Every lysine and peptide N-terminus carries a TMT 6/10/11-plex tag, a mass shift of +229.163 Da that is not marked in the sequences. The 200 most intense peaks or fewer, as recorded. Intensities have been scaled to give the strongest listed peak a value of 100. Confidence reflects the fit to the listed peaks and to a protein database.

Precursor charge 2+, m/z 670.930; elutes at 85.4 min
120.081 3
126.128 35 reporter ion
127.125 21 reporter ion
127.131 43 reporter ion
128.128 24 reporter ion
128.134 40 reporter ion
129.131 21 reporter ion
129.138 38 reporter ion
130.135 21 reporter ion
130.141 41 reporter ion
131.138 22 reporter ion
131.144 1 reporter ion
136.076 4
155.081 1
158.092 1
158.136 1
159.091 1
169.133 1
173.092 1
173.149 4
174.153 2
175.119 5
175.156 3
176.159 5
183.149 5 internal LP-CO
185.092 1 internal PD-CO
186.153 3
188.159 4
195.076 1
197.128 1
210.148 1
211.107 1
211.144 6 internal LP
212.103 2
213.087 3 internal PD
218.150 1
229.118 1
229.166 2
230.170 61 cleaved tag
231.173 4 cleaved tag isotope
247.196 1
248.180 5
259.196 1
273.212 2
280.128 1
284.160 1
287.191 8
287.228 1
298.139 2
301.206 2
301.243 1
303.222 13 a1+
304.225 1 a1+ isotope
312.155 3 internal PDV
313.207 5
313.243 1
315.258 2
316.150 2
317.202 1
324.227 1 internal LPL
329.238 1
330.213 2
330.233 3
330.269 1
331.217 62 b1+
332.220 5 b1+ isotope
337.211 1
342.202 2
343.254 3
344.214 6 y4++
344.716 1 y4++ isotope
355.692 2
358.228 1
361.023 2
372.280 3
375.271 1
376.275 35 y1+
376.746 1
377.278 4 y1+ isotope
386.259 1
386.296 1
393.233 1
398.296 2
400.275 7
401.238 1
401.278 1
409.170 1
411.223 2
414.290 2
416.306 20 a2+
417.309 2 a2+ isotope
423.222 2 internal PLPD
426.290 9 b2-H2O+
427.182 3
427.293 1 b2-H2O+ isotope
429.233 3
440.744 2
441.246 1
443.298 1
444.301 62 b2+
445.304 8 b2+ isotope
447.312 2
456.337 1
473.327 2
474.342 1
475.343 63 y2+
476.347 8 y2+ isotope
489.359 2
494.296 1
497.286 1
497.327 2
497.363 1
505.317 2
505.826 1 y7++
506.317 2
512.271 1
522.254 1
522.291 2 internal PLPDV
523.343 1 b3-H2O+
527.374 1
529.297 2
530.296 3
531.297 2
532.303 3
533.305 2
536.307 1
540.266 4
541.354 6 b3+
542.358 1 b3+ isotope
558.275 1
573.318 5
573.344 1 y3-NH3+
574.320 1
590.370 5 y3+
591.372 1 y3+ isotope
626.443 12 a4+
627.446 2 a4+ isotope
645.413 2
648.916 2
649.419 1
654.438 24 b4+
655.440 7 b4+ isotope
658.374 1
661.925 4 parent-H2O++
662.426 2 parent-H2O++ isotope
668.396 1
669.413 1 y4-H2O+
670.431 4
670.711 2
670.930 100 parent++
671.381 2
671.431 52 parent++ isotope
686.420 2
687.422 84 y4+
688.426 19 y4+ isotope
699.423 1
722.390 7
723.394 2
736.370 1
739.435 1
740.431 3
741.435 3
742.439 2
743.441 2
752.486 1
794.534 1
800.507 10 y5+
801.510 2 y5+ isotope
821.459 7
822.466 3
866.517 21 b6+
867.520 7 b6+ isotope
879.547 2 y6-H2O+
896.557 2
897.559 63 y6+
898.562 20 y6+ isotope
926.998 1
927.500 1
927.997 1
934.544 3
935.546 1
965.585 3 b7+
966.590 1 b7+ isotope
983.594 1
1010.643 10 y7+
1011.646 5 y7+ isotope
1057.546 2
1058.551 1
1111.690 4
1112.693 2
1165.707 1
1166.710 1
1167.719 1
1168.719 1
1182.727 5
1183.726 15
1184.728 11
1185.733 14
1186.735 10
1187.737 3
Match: TLPLPDVK
Posterior probability: 99%
Chemical formula: C57[13C]8H111N11[15N]2O16 | Matched intensity: 79% | Bonds covered: 7 of 7 | Taxon: Drosophila melanogaster | Neutral mass: 1339.845 Da

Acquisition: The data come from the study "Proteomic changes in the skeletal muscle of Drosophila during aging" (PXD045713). In terms of species, the sample is from Drosophila melanogaster. Thoraces (50 per sample) homogenised in 8 M urea, LysC/trypsin digestion, TMT 10-plex labelling, pooled, basic pH reverse-phase fractionation, acidic pH C18 nanoLC-MS/MS on Orbitrap Fusion, data-dependent HCD. Conditions of this sample: run type: fraction series; strain: w1118; material: thorax (skeletal muscle), male; mixed conditions: age 1 week and 8 weeks; fraction: 1. Digestion: trypsin. Acquisition: HCD on Orbitrap Fusion.